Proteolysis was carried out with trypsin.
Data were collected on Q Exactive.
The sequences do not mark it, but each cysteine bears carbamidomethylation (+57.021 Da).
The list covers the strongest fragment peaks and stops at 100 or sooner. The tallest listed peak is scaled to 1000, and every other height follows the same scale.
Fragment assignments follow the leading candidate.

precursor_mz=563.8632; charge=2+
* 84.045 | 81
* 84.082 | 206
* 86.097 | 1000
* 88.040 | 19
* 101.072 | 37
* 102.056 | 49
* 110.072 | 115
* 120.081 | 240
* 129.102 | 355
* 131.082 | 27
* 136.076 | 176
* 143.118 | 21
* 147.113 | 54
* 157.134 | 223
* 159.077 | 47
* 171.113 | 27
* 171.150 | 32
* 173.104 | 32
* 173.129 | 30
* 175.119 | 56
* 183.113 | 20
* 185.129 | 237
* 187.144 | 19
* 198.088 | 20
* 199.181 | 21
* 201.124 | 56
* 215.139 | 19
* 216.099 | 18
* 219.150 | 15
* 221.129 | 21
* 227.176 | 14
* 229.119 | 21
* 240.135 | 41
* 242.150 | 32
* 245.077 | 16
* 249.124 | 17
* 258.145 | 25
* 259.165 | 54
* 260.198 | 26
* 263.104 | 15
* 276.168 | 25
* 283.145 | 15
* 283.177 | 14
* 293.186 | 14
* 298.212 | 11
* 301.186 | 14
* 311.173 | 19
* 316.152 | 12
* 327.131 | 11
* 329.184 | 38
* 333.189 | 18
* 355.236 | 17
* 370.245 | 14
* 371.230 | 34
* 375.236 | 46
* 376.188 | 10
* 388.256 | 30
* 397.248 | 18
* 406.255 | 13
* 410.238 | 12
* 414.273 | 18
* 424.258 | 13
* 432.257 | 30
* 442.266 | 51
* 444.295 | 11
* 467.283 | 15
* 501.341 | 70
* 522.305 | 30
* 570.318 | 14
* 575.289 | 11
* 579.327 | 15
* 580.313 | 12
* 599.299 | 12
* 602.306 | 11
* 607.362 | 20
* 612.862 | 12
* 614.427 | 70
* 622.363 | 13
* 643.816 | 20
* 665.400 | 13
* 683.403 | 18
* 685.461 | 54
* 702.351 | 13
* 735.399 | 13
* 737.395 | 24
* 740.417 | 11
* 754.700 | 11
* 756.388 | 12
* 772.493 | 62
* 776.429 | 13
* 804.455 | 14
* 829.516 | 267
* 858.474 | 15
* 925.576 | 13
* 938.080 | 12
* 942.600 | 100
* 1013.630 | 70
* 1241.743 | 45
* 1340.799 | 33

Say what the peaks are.
147.11 is y1 +K, 260.20 is y2 +L, 388.26 is y3 +Q, 501.34 is y4 +L, 614.43 is y5 +L, 685.46 is y6 +A, 772.49 is y7 +S, 829.52 is y8 +G, 942.60 is y9 +L, 1013.63 is y10 +A, 185.13 is b2 +IA, 298.21 is b3 +L, 355.24 is b4 +G, 442.27 is b5 +S, 129.10 is y1-H2O, 370.25 is y3-H2O, 371.23 is y3-NH3, 406.26 is y8-H2O²⁺, 925.58 is y9-NH3, 424.26 is b5-H2O, 157.13 is a2, 414.27 is a5, 131.08 is int(SA-CO), 143.12 is int(LG-CO), 159.08 is int(SA), 171.11 is int(LG), 198.09 is int(GSA-H2O), 199.18 is int(LL-CO), 216.10 is int(GSA), 227.18 is int(LL), 240.14 is int(LGS-H2O), 242.15 is int(LQ), 258.15 is int(LGS), 329.18 is int(ALGS), 84.05 is Q-NH3 immonium, 84.08 is K-NH3 immonium, 86.10 is L/I immonium, 101.07 is Q immonium

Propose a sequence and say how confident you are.
* IALGSALLQLK (confidence 0.99)

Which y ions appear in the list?
y1, y2, y3, y4, y5, y6, y7, y8, y9 and y10.